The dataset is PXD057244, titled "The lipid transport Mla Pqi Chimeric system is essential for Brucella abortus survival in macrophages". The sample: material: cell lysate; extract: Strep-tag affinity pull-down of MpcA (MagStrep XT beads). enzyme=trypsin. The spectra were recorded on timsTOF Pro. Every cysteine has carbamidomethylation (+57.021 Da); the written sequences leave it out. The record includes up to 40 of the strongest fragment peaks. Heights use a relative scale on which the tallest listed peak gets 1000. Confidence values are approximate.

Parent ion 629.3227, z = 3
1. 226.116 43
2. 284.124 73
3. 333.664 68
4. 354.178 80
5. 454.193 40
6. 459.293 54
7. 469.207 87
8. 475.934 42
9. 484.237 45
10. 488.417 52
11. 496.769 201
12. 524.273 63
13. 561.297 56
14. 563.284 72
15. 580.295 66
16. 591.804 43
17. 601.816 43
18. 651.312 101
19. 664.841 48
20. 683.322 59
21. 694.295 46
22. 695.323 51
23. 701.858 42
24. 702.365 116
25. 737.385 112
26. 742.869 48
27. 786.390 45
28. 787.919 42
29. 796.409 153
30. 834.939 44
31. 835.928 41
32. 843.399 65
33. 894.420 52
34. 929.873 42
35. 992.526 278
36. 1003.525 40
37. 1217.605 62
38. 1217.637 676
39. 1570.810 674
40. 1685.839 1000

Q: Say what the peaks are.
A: 683.32: y5; 796.41: y6 +I; 992.53: y8 +PV; 496.77: y8^2+; 1217.64: y10 +PQ; 701.86: y12^2+ +GQ; 737.39: y13^2+ +A; 1570.81: y14 +P; 524.27: y14^3+; 1685.84: y15 +D; 484.24: b5; 894.42: b9; 664.84: y11-NH3^2+; 651.31: b7-H2O; 226.12: QP internal; 284.12: DPA internal; 354.18: QPQ internal

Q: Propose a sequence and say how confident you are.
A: {"TVDPAGQPQPVIENQHR": 0.99}